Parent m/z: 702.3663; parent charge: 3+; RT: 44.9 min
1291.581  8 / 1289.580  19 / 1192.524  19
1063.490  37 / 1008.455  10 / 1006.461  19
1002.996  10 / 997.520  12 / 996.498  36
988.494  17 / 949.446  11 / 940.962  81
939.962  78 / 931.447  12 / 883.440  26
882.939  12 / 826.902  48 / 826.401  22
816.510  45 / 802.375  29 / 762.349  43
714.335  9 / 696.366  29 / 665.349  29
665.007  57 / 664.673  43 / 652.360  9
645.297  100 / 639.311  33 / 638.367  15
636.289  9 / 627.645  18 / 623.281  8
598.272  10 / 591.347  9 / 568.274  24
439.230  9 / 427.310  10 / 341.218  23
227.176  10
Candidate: LLNLKPHPEGGFYAETYR
Est. probability: 99%
Other contenders: none
Modified residues: none
Cleavages seen: 14 of 17
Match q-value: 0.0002
Observed mass: 2104.077 Da
Residues the ladder does not order: P6-H7, T16-R18
Ions assigned:
- 439.230: y3
- 568.274: y4
- 639.311: y5
- 802.375: y6
- 949.446: y7
- 1006.461: y8
- 1063.490: y9
- 1192.524: y10
- 1289.580: y11
- 645.297: y11(2+)
- 762.349: y13(2+)
- 826.401: y14(2+)
- 882.939: y15(2+)
- 939.962: y16(2+)
- 996.498: y17(2+)
- 664.673: y17(3+)
- 227.176: b2
- 341.218: b3
- 816.510: b7
- 652.360: b12(2+)
- 636.289: y11-H2O(2+)
- 696.366: precursor-H2O(3+)
- 665.007: y17(3+) 13C

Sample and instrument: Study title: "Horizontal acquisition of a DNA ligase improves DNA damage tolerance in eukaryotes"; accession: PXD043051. Sample source (organism): Adineta vaga. Enzymatic digestion was performed using trypsin. Acquisition was done on timsTOF Pro.